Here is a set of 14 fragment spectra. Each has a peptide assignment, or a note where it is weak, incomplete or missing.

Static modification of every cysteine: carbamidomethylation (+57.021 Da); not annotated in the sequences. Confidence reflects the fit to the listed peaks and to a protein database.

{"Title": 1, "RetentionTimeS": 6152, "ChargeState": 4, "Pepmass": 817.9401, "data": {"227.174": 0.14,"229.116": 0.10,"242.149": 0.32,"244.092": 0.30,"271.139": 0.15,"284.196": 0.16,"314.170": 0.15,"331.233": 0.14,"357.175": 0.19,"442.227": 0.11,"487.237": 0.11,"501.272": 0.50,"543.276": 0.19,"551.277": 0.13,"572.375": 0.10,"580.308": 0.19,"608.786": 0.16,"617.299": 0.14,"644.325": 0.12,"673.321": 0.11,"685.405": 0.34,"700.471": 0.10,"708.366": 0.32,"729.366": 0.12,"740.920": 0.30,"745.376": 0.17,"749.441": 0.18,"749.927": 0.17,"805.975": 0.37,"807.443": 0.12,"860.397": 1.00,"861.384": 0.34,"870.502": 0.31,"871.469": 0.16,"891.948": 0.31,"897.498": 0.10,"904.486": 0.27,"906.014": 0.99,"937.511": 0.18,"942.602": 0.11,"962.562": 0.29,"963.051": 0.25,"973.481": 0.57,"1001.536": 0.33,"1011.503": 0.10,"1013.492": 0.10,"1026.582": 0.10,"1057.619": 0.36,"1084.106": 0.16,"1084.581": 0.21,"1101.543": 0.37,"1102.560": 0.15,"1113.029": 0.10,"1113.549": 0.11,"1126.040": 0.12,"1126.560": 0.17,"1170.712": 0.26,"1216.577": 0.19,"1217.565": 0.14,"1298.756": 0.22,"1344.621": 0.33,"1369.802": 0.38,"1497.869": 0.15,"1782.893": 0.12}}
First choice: KLDGETTDLQDQIAELQAQIDELKLQLAK via the M+1 peak
ID confidence: 90%
Other contenders: none close
Fragment ions: {"229.116": "internal-LD", "242.149": "internal-LQ", "244.092": "internal-QD", "314.170": "internal-IAE", "331.233": "y3", "357.175": "internal-DLQ", "442.227": "internal-QIAE", "487.237": "b9(2+)", "543.276": "b5", "551.277": "b10(2+)", "572.375": "y5", "608.786": "b11(2+)", "644.325": "b6", "685.405": "y12(2+)", "700.471": "y6", "729.366": "b13(2+)", "740.920": "y13-17(2+)", "745.376": "b7", "749.441": "y13(2+)", "805.975": "y14(2+)", "860.397": "b8", "870.502": "y15(2+)", "897.498": "y16-17(2+)", "906.014": "y16(2+)", "942.602": "y8", "962.562": "y17(2+)", "973.481": "b9", "1026.582": "y18(2+)", "1057.619": "y9", "1084.106": "y19(2+)", "1101.543": "b10", "1170.712": "y10", "1216.577": "b11", "1298.756": "y11", "1344.621": "b12", "1369.802": "y12", "1497.869": "y13"}

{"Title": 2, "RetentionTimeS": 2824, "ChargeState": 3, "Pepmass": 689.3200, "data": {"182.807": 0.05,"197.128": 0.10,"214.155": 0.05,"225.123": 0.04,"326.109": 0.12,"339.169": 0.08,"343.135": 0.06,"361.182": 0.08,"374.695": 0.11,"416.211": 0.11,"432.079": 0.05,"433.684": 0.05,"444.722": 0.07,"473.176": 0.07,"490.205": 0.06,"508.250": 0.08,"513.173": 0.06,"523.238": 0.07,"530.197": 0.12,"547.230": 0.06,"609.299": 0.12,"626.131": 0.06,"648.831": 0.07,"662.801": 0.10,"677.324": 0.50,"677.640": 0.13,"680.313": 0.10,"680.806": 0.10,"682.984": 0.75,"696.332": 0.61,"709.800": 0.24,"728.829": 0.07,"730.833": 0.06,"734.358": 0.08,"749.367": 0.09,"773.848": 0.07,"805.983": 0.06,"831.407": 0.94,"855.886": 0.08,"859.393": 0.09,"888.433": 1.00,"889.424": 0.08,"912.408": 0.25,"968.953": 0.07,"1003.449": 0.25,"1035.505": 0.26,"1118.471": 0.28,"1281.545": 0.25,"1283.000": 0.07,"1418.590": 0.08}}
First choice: QLNYKHYDGSYSTFGER via the M+1 peak
ID confidence: 90%
Other contenders: none close
Fragment ions: {"214.155": "a2", "225.123": "b2-17", "339.169": "b3-17", "361.182": "y3", "473.176": "internal-HYDG", "508.250": "y4", "523.238": "b8-17(2+)", "609.299": "y5", "682.984": "precursor-18(3+)", "696.332": "y6", "709.800": "y12(2+)", "728.829": "b12(2+)", "773.848": "y13(2+)", "859.393": "y7", "912.408": "y15(2+)", "968.953": "y16(2+)", "1003.449": "y9", "1118.471": "y10", "1281.545": "y11", "1418.590": "y12"}

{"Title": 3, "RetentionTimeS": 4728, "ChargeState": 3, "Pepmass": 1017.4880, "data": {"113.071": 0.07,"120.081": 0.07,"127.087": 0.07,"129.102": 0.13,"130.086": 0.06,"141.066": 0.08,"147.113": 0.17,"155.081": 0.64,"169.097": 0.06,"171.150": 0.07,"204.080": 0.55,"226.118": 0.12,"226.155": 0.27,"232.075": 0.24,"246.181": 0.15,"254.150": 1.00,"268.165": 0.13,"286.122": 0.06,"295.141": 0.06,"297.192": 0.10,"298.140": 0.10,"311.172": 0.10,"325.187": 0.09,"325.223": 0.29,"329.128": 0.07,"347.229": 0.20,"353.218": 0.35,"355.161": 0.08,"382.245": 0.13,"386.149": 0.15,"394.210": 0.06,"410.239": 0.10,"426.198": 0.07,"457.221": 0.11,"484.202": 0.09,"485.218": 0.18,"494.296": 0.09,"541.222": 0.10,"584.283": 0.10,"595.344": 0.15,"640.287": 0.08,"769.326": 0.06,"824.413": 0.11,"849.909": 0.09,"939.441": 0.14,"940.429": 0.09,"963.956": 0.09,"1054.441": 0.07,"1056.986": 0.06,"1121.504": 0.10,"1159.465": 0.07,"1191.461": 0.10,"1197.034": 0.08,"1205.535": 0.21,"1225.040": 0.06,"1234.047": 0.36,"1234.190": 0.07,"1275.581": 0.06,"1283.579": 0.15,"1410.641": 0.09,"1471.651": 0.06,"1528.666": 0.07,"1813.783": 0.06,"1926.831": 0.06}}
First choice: CAPGVVGPAEADIDFDIIRN[+0.9840]DNDTFTVK
ID confidence: 85%
Other contenders: none close
Fragment ions: {"120.081": "imm F", "129.102": "y1-18", "130.086": "y1-17", "147.113": "y1", "204.080": "a2", "226.118": "internal-APG", "232.075": "b2", "246.181": "y2", "254.150": "internal-PGV", "298.140": "internal-PAE", "325.187": "internal-APGV", "329.128": "b3", "347.229": "y3", "353.218": "internal-PGVV", "355.161": "internal-GPAE", "386.149": "b4", "410.239": "internal-PGVVG", "457.221": "a5", "484.202": "internal-PAEAD", "485.218": "b5", "494.296": "y4", "584.283": "b6", "595.344": "y5", "824.413": "y7", "939.441": "y8"}

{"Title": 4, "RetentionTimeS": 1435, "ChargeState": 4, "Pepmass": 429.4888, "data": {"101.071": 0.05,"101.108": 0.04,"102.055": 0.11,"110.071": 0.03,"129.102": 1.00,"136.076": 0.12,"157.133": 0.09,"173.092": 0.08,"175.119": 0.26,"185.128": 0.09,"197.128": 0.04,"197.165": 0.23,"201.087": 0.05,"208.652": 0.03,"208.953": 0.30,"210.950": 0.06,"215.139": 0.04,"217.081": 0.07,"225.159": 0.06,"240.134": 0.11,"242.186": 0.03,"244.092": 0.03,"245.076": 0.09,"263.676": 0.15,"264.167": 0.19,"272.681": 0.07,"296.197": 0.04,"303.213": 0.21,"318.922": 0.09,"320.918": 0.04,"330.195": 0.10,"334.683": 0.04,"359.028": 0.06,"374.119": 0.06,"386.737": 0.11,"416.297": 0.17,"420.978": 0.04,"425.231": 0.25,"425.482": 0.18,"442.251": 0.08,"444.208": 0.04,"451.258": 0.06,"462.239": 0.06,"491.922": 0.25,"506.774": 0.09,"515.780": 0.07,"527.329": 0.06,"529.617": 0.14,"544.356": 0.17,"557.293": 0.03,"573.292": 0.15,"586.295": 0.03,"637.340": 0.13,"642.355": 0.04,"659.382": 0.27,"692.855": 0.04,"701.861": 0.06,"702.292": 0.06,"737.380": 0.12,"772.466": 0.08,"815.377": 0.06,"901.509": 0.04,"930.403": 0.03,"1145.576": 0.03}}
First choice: KIAEKDEEIDQLKR
ID confidence: 50%
Other contenders: KIAEKDEELDQLKR, probability 50%
Fragment ions for the leading candidate: {"101.071": "imm Q", "101.108": "a1", "102.055": "imm E", "157.133": "internal-IA-28", "173.092": "internal-AE-28", "175.119": "y1", "185.128": "internal-IA", "201.087": "internal-AE", "208.652": "y3(2+)", "217.081": "internal-DE-28", "225.159": "b2-17", "242.186": "b2", "244.092": "internal-DQ", "245.076": "internal-DE", "264.167": "y4-17(2+)", "272.681": "y4(2+)", "296.197": "b3-17", "303.213": "y2", "330.195": "y5(2+)", "334.683": "b6-17(2+)", "374.119": "internal-DEE", "386.737": "y6(2+)", "416.297": "y3", "425.231": "y10(3+)", "442.251": "y7-18(2+)", "444.208": "internal-AEKD", "451.258": "y7(2+)", "491.922": "y12(3+)", "506.774": "y8-18(2+)", "515.780": "y8(2+)", "527.329": "y4-17", "529.617": "y13(3+)", "544.356": "y4", "573.292": "y9(2+)", "586.295": "b10(2+)", "637.340": "y10(2+)", "642.355": "y5-17", "659.382": "y5", "692.855": "y11-18(2+)", "701.861": "y11(2+)", "737.380": "y12(2+)", "772.466": "y6", "901.509": "y7", "1145.576": "y9"}

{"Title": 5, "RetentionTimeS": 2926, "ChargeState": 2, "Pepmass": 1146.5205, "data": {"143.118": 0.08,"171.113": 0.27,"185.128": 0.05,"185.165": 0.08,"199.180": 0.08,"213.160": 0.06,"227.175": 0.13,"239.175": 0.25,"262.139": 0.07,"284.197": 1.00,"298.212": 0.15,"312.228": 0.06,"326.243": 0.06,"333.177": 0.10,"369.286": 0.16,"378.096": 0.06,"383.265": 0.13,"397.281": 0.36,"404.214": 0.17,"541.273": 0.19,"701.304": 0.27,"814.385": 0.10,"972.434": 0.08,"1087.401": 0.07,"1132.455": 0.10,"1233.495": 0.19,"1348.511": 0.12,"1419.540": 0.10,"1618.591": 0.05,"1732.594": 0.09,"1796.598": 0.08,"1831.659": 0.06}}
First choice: VAILVDDM[+15.9949]ADTCGTICHAADK
ID confidence: 90%
Other contenders: none close
Fragment ions: {"143.118": "a2", "171.113": "b2", "185.128": "internal-AI", "185.165": "internal-LV-28", "199.180": "internal-IL-28", "213.160": "internal-LV", "227.175": "internal-IL", "262.139": "y2", "284.197": "b3", "298.212": "internal-AIL", "326.243": "internal-ILV", "333.177": "y3", "369.286": "a4", "378.096": "internal-DDM[+15.9949]", "397.281": "b4", "404.214": "y4", "541.273": "y5", "701.304": "y6", "814.385": "y7"}

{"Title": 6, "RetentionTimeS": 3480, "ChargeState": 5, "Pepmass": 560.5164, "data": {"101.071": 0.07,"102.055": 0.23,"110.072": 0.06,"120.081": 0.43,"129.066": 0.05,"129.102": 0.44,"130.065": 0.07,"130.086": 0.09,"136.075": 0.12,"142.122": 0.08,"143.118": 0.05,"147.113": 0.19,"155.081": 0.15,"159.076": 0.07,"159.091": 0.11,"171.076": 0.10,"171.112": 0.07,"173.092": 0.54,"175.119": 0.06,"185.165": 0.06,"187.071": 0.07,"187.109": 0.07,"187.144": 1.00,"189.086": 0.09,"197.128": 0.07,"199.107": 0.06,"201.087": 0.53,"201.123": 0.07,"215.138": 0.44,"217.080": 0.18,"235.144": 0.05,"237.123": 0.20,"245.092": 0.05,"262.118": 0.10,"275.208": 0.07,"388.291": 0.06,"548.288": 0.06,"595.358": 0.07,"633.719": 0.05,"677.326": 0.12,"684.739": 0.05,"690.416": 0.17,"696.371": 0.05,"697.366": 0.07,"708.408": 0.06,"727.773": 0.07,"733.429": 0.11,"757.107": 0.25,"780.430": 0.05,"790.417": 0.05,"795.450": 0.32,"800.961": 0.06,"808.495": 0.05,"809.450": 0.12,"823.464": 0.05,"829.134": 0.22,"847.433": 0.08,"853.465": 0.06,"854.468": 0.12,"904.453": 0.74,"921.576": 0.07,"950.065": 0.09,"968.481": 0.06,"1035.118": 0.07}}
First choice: AEITDAEGLGLKLEDRETVIKELKK
ID confidence: 90%
Other contenders: none close
Fragment ions: {"102.055": "imm E", "129.102": "y1-18", "130.086": "y1-17", "147.113": "y1", "173.092": "a2", "201.087": "b2", "275.208": "y2", "388.291": "y3", "633.719": "y16(3+)", "690.416": "y18(3+)", "733.429": "y19(3+)", "757.107": "y20(3+)", "795.450": "y21(3+)", "800.961": "y13(2+)", "829.134": "y22(3+)", "847.433": "b16-18(2+)", "950.065": "y16(2+)", "1035.118": "y18(2+)"}

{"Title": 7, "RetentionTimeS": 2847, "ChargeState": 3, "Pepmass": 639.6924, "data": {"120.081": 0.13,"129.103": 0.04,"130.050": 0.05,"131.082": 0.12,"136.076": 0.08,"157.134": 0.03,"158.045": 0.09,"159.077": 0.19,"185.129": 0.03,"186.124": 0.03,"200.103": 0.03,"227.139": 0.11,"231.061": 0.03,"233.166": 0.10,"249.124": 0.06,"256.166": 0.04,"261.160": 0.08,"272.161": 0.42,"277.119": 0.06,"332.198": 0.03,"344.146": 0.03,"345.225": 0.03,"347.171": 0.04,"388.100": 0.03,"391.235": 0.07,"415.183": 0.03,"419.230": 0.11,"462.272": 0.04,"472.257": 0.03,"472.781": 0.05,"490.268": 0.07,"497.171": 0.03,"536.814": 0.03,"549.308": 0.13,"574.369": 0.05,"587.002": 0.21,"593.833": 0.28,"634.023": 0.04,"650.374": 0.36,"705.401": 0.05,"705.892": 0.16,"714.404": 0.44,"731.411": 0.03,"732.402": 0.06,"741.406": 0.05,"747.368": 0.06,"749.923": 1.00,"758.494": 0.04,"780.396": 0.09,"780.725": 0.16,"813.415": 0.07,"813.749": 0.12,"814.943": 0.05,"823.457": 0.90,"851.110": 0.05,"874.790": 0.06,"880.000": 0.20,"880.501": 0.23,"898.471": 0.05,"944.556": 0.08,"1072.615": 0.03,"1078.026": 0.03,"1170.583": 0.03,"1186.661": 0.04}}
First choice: SALFAQLNQGEAITKGLR
ID confidence: 99%
Other contenders: none close
Fragment ions: {"120.081": "imm F", "131.082": "a2", "157.134": "internal-AL-28", "159.077": "b2", "185.129": "internal-AL", "186.124": "internal-KG", "200.103": "internal-AQ", "233.166": "internal-LF-28", "261.160": "internal-LF", "272.161": "b3", "332.198": "internal-ALF", "345.225": "y3", "347.171": "internal-FAQ", "391.235": "a4", "419.230": "b4", "462.272": "a5", "472.257": "b5-18", "472.781": "y9(2+)", "490.268": "b5", "536.814": "y10(2+)", "549.308": "y15(3+)", "574.369": "y5", "587.002": "y16(3+)", "593.833": "y11(2+)", "650.374": "y12(2+)", "705.401": "y13-18(2+)", "705.892": "y13-17(2+)", "714.404": "y13(2+)", "731.411": "b7", "741.406": "y14-17(2+)", "749.923": "y14(2+)", "758.494": "y7", "814.943": "y15-17(2+)", "823.457": "y15(2+)", "880.000": "y16(2+)", "880.501": "y16(2+) 13C", "944.556": "y9", "1072.615": "y10", "1186.661": "y11"}

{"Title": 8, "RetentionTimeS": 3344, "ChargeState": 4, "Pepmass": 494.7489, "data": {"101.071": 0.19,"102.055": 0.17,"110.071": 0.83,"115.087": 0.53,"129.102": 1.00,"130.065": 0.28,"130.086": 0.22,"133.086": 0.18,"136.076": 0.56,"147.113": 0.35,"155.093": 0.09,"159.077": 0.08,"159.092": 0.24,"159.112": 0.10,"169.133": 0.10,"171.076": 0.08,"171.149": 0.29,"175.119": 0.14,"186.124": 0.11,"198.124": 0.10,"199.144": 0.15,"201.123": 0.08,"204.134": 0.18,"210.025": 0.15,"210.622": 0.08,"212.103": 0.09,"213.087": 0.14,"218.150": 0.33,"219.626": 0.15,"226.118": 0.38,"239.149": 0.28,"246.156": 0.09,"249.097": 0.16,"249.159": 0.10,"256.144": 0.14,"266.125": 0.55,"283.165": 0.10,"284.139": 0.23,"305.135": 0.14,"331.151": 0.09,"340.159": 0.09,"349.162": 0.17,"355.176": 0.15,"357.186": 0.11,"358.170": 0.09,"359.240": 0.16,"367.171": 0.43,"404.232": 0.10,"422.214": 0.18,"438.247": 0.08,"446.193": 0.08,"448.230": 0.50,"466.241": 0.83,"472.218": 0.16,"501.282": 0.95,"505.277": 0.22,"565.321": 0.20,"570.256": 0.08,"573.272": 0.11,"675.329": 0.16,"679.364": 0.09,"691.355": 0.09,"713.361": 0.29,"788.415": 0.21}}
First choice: HQTVPQNTGGKNPDPWAK via the M+1 peak
ID confidence: 85%
Other contenders: none close
Fragment ions: {"101.071": "imm Q", "110.071": "imm H", "129.102": "y1-18", "130.086": "y1-17", "147.113": "y1", "159.077": "internal-TG", "159.092": "imm W", "186.124": "internal-GK", "198.124": "internal-PQ-28", "201.123": "y2-17", "212.103": "internal-NP", "213.087": "internal-PD", "218.150": "y2", "226.118": "internal-PQ", "249.097": "b2-17", "256.144": "internal-PW-28", "266.125": "b2", "284.139": "internal-PW", "340.159": "internal-PQN", "349.162": "b3-18", "355.176": "internal-PWA", "357.186": "y6(2+)", "367.171": "b3", "404.232": "y3", "438.247": "a4", "448.230": "b4-18", "466.241": "b4", "501.282": "y4", "691.355": "b6", "713.361": "y6"}

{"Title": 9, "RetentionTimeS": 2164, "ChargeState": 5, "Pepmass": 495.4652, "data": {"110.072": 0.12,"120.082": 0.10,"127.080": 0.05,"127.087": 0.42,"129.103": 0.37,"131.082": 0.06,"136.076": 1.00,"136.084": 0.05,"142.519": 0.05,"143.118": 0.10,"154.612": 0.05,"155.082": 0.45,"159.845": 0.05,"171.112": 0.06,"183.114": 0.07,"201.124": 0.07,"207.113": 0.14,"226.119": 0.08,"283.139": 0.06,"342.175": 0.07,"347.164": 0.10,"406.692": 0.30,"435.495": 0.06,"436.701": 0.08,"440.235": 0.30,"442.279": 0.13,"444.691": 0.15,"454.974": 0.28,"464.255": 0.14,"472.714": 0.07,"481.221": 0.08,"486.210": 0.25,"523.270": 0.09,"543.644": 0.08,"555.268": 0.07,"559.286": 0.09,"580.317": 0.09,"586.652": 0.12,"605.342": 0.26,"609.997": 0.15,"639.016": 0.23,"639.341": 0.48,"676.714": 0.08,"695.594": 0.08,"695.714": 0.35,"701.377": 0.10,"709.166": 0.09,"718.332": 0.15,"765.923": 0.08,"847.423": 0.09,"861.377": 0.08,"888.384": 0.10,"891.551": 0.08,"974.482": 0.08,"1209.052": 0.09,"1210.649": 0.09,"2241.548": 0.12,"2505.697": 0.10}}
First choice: GPAYGLSAEVKNKLAQKYDHQR
ID confidence: 99%
Other contenders: none close
Fragment ions: {"110.072": "imm H", "127.087": "a2", "136.076": "imm Y", "143.118": "internal-GL-28", "155.082": "b2", "171.112": "internal-GL", "183.114": "internal-LS-18", "201.124": "internal-LS", "226.119": "b3", "440.235": "y3", "523.270": "y8(2+)", "555.268": "y4", "559.286": "b6", "609.997": "y15(3+)", "639.016": "y16(3+)", "676.714": "y17(3+)", "695.714": "y18(3+)", "718.332": "y5", "974.482": "y7"}

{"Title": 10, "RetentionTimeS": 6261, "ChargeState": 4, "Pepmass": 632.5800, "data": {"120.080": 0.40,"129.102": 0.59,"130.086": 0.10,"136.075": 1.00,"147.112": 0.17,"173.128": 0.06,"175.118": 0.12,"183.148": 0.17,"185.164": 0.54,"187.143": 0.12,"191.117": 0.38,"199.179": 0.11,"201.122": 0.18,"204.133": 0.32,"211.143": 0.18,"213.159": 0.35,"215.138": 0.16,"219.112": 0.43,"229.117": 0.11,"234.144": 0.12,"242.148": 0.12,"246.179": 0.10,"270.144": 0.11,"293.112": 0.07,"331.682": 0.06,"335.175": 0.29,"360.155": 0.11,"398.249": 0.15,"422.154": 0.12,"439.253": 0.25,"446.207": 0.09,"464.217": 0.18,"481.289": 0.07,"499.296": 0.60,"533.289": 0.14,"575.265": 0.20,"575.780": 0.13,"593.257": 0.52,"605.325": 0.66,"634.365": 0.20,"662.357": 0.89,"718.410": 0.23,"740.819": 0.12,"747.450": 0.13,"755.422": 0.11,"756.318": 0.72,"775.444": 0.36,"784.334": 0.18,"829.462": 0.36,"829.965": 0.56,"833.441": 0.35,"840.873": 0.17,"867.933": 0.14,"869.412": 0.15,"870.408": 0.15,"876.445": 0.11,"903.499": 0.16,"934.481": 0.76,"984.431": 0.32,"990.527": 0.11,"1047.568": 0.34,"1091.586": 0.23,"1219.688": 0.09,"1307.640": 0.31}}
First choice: RIQTYLQSTKPIIDLYEEMGK via the M+1 peak
ID confidence: 90%
Other contenders: none close
Fragment ions: {"129.102": "y1-18", "130.086": "y1-17", "136.075": "imm Y", "147.112": "y1", "183.148": "internal-PI-28", "191.117": "b3-17(2+)", "201.122": "internal-ID-28", "204.133": "y2", "211.143": "internal-PI", "229.117": "internal-ID", "242.148": "internal-IQ", "293.112": "internal-YE", "331.682": "b5(2+)", "335.175": "y3", "398.249": "b3", "422.154": "internal-YEE", "439.253": "internal-PIID", "446.207": "y4-18", "464.217": "y4", "481.289": "b4-18", "499.296": "b4", "593.257": "y5", "634.365": "a5", "662.357": "b5", "747.450": "a6", "756.318": "y6", "775.444": "b6", "829.462": "b14(2+)", "829.965": "b14(2+) 13C", "867.933": "y15-17(2+)", "869.412": "y7", "870.408": "y7 13C", "876.445": "y15(2+)", "903.499": "b7", "984.431": "y8", "990.527": "b8", "1091.586": "b9", "1219.688": "b10", "1307.640": "y11"}

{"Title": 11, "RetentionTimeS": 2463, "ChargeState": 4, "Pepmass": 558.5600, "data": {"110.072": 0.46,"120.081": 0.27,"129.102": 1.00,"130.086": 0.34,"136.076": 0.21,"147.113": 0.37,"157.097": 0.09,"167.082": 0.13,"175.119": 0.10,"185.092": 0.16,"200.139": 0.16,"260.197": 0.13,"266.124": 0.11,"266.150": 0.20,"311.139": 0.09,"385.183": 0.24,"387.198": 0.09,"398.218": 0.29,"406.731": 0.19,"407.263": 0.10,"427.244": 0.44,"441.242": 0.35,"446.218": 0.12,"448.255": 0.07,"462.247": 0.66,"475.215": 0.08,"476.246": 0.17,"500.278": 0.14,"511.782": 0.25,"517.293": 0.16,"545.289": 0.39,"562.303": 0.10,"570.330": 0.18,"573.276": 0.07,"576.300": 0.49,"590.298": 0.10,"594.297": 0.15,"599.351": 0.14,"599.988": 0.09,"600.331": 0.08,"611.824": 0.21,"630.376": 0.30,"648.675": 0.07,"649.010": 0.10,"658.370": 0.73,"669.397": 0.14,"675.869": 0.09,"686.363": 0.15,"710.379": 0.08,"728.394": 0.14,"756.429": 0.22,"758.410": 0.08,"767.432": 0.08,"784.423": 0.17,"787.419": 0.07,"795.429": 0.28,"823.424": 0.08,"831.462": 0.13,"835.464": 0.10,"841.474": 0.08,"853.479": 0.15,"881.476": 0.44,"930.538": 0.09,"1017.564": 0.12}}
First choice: RIGM[+15.9949]VIHQVEAKPSVYFIK
ID confidence: 90%
Other contenders: none close
Fragment ions: {"110.072": "imm H", "120.081": "imm F", "129.102": "y1-18", "130.086": "y1-17", "136.076": "imm Y", "147.113": "y1", "260.197": "y2", "407.263": "y3", "427.244": "y7(2+)", "570.330": "y4", "669.397": "y5", "756.429": "y6", "831.462": "b15(2+)", "835.464": "y7-18", "853.479": "y7"}

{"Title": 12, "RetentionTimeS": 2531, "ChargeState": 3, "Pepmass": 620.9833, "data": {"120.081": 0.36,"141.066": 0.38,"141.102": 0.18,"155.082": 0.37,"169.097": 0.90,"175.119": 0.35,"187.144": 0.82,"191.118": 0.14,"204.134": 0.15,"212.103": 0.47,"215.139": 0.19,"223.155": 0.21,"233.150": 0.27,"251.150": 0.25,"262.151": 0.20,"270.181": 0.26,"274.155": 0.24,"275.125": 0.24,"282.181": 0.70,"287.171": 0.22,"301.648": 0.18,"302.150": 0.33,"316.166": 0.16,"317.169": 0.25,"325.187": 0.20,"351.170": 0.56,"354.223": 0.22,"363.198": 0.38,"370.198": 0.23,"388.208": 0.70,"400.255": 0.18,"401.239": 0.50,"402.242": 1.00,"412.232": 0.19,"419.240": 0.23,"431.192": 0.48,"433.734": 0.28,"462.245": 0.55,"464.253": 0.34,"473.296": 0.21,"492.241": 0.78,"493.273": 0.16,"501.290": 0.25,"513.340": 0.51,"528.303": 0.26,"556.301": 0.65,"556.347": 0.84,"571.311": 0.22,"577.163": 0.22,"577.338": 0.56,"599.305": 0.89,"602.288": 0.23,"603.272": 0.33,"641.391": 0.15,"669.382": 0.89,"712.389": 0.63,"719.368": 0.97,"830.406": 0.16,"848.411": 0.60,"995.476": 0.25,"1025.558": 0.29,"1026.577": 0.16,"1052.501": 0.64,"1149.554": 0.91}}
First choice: [+43.0058]-PAIHHIPGFEVQETSR
ID confidence: 99%
Other contenders: none close
Fragment ions: {"120.081": "imm F", "141.066": "b1", "175.119": "y1", "212.103": "b2", "262.151": "y2", "301.648": "y5-18(2+)", "302.150": "internal-PGF", "325.187": "b3", "363.198": "y3", "388.208": "internal-IHH", "431.192": "internal-PGFE", "433.734": "b8(2+)", "462.245": "b4", "492.241": "y4", "501.290": "internal-IHHI", "571.311": "a5", "599.305": "b5", "602.288": "y5-18", "603.272": "y5-17", "712.389": "b6", "719.368": "y6", "830.406": "y7-18", "848.411": "y7", "995.476": "y8", "1052.501": "y9", "1149.554": "y10"}

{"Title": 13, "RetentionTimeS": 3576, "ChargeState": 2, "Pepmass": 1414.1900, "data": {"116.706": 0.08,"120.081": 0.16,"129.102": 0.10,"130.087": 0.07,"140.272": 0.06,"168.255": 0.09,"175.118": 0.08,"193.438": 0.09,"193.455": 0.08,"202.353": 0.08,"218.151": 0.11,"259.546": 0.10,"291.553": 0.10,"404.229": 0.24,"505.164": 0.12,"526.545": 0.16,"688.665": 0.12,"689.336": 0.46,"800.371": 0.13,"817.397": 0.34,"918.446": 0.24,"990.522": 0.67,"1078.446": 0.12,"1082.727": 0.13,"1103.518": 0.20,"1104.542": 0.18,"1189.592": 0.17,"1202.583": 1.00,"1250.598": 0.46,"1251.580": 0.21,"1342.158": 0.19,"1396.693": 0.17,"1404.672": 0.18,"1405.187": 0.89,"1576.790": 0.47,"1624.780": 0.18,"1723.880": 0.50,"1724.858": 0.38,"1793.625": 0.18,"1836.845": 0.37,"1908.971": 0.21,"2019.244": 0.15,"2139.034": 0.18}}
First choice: SGPFGQLFRPDNFIFGQTGAGNNWAK via the M+1 peak
ID confidence: 90%
Other contenders: none close
Fragment ions: {"120.081": "imm F", "129.102": "y1-18", "130.087": "y1-17", "218.151": "y2", "404.229": "y3", "689.336": "y6", "800.371": "y8-17", "817.397": "y8", "918.446": "y9", "990.522": "b9", "1103.518": "y11", "1202.583": "b11", "1250.598": "y12", "1404.672": "precursor-18(2+)", "1405.187": "precursor-17(2+)", "1576.790": "b14", "1624.780": "y15", "1723.880": "b15", "1836.845": "y17", "1908.971": "b17"}

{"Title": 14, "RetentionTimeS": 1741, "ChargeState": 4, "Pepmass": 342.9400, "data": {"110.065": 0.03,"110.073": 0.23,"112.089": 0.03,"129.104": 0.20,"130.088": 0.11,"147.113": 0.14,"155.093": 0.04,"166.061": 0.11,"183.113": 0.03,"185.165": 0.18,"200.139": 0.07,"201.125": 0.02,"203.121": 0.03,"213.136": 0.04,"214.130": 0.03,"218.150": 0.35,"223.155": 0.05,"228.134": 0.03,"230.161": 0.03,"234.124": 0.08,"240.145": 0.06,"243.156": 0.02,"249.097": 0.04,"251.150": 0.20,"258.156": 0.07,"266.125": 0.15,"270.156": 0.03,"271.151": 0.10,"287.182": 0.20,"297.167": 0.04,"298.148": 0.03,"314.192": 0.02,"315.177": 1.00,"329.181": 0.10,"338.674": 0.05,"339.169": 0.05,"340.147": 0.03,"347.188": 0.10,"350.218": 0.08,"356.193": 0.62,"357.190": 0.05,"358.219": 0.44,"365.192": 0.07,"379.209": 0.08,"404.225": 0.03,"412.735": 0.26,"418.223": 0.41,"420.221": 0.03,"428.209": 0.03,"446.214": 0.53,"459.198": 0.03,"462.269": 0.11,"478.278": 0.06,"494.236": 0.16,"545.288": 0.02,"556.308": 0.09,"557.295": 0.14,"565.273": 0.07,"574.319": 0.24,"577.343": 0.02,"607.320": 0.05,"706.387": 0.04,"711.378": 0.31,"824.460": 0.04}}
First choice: RTGMVIHQVEAK
ID confidence: 99%
Other contenders: none close
Fragment ions: {"110.073": "imm H", "130.088": "y1-17", "147.113": "y1", "200.139": "y2-18", "201.125": "y2-17", "218.150": "y2", "223.155": "internal-IH-28", "228.134": "internal-QV", "230.161": "a2", "240.145": "b2-18", "251.150": "internal-IH", "258.156": "b2", "266.125": "internal-HQ", "287.182": "a3", "297.167": "b3-18", "298.148": "b3-17", "315.177": "b3", "329.181": "y3-18", "350.218": "internal-VIH", "356.193": "y6(2+)", "365.192": "internal-HQV", "379.209": "internal-IHQ", "404.225": "y7-17(2+)", "412.735": "y7(2+)", "418.223": "a4", "428.209": "b4-18", "446.214": "b4", "462.269": "y8(2+)", "478.278": "internal-VIHQ", "494.236": "internal-HQVE", "545.288": "b5", "557.295": "y5-17", "574.319": "y5", "711.378": "y6", "824.460": "y7"}

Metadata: Sample: Homo sapiens. For digestion, trypsin was used. Fragment ions were generated by HCD.